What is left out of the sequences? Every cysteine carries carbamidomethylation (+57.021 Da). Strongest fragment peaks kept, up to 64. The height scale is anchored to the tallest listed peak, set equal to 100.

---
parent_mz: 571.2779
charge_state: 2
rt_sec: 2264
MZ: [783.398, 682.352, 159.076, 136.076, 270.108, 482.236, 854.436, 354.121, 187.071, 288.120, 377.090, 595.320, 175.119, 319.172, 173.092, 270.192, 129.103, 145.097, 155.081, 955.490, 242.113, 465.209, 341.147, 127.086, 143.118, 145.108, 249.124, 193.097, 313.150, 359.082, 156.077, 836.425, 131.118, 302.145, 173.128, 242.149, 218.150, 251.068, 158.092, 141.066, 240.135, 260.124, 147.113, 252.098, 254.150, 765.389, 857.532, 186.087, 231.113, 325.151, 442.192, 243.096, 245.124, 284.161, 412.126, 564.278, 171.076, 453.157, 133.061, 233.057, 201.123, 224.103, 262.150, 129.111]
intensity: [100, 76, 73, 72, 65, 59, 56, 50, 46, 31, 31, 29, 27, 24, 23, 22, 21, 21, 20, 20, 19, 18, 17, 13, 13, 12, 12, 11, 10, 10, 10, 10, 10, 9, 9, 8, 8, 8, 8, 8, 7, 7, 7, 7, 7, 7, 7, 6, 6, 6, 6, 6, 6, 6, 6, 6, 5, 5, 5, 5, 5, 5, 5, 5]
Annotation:
y1 +R	175.119
y2 +S	262.150
y3 +G	319.172
y4 +Y	482.236
y5 +I	595.320
y6 +S	682.352
y7 +T	783.398
y8 +A	854.436
y9 +T	955.490
b2 +DA	187.071
b3 +T	288.120
y1-NH3	158.092
y2-NH3	245.124
y3-NH3	302.145
y4-NH3	465.209
y7-H2O	765.389
y8-H2O	836.425
b3-H2O	270.108
b4-H2O	341.147
b5-H2O	442.192
a2	159.076
a3	260.124
internal AT-CO	145.097
internal AT-H2O	155.081
internal AT	173.092
internal SI-CO	173.128
internal SI	201.123
imm Y	136.076
Likeliest peptide: DATATSIYGSR, probability 0.99
Formula: C47H76N14O19 | Error: +0.1 ppm | Bonds covered: 9 of 10 | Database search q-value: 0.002 | Taxon: Echinicola pacifica | Residues the ladder does not order: D1-A2

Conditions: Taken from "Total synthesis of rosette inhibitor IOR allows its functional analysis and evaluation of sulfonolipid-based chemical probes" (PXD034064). The proteins underwent trypsin digestion.